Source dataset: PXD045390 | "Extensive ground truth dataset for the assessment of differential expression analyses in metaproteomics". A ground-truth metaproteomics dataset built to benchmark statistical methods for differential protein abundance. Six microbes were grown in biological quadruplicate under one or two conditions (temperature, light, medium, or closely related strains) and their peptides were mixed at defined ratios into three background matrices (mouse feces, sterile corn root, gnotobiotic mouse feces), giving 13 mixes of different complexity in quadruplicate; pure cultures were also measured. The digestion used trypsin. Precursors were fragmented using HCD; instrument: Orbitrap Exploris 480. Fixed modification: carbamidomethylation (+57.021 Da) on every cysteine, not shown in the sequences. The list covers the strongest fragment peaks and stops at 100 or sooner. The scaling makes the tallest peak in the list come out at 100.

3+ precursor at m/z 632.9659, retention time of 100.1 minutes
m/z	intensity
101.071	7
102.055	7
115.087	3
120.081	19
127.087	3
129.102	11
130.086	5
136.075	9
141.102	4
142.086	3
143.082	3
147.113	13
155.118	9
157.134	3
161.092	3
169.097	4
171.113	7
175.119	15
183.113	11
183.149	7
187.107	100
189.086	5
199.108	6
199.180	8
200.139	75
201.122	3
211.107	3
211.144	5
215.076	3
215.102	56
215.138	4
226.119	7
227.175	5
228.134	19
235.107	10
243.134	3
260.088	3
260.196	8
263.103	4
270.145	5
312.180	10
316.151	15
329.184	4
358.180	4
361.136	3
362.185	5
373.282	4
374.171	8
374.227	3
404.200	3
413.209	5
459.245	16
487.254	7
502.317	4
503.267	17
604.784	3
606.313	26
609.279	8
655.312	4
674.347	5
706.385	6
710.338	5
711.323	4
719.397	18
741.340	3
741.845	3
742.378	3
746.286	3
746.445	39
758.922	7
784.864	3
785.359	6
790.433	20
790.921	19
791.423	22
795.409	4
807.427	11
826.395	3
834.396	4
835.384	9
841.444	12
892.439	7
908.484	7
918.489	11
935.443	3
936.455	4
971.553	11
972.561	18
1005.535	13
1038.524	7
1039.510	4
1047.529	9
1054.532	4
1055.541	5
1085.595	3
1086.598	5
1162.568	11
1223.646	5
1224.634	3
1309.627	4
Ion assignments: y1 (175.119), y2 (312.180), y3 (459.245), y4 (606.313), y5 (719.397), y6 (790.433), y7 (918.489), y8 (1047.529), y9 (1162.568), y10 (1309.627), y10^2+ (655.312), y12^2+ (741.340), y13^2+ (784.864), y14^2+ (835.384), b2 (228.134), b3 (329.184), b2-NH3 (211.107), a2 (200.139), internal SGD (260.088), internal TSGD (361.136), immonium Q (101.071), immonium E (102.055), immonium F (120.081), y12^2+ isotope (741.845), y13^2+ isotope (785.359)
Interpretation: NLTSGDFDEQALFFHR (confident, 99%)
Elemental formula: C85H121N23O27; Calculated monoisotopic mass: 1895.8802 Da; Share of listed intensity explained: 32%; Cleavages seen: 13 of 15; Taxon: Rhizobium johnstonii; Neutral mass: 1895.876 Da
Probably co-isolated: DVTPLM[Oxidation]HNPQPFEILK (3+, m/z 632.33): y1 (147.113), b2 (215.102), y2 (260.196), b3 (316.151), y3 (373.282), y6 (746.445), y8 (971.553), y9 (1085.595)